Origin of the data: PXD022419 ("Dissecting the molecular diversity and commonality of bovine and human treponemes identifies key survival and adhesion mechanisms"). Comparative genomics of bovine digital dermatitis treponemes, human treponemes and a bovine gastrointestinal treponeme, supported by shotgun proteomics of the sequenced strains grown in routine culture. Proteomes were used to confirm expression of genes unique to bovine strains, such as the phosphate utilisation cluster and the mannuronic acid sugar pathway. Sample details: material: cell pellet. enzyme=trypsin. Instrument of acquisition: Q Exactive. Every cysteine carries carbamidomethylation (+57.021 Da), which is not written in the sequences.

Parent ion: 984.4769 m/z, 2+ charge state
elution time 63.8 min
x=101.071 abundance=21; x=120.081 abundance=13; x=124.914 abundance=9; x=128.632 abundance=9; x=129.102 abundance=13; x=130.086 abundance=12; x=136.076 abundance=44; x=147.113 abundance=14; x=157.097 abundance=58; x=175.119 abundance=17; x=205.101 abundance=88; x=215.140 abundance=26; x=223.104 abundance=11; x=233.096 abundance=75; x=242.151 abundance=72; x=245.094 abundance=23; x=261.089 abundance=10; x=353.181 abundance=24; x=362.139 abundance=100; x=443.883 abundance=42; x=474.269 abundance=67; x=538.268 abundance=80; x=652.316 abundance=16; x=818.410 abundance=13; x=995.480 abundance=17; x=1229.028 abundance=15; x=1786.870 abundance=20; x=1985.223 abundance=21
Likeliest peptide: TMEIQLQELTENPM(ox)FK
Estimated confidence: 0.90
Mods: oxidation on M14 | Elemental formula: C85H138N20O29S2 | Calculated monoisotopic mass: 1966.9380 Da | Error: +0.6 ppm | Bond coverage: 6 of 15 | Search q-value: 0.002 | Observed mass: 1966.939 Da | Order not shown by the fragments: T1-M2, I4-E8, L9-E11, P13-F15
Ions assigned: 101.071 = imm(Q), 120.081 = imm(F), 129.102 = y1-H2O, 130.086 = y1-NH3, 147.113 = y1, 205.101 = a2, 215.140 = int. LT, 233.096 = b2, 242.151 = int. IQ, 245.094 = int. PM(ox), 261.089 = int. ME, 362.139 = b3, 474.269 = y4-CH4SO, 538.268 = y4, 652.316 = y5, 818.410 = y7-CH4SO, 995.480 = y8